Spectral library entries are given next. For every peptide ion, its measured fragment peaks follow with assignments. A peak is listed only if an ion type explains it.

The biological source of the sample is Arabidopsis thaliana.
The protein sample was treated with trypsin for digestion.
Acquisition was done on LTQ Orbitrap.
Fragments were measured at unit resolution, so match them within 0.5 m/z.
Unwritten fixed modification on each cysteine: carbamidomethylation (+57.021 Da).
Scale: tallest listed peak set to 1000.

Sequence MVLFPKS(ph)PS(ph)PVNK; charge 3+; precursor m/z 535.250
203.11 <166> <a2>
231.00 <129> <b2>
344.08 <79> <b3>
457.33 <23> <y4>
463.17 <53> <a4>
502.78 <212> <parent-98^3>
508.51 <178> <y8^2 or y9-98^2>
525.48 <26> <b9-98^2>
557.44 <905> <y9^2>
630.97 <492> <y10^2>
638.61 <246> <y11-98^2>
687.34 <1000> <y11^2>
721.28 <42> <y6>
736.98 <125> <y12^2>
888.31 <24> <y7>
1113.56 <28> <y9>
Certainty: almost certain

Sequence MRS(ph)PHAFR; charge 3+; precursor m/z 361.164
175.18 <33> <y1>
288.15 <32> <b2>
305.29 <91> <y2-17 or y5-18^2>
314.31 <1000> <y5^2>
328.62 <676> <parent-98^3>
336.42 <112> <b5-18^2>
345.45 <178> <b5^2>
348.93 <119> <y6-98^2>
393.30 <137> <y3>
394.39 <24> <y3 M+1>
455.10 <226> <b3>
456.24 <27> <b3 M+1>
Certainty: almost certain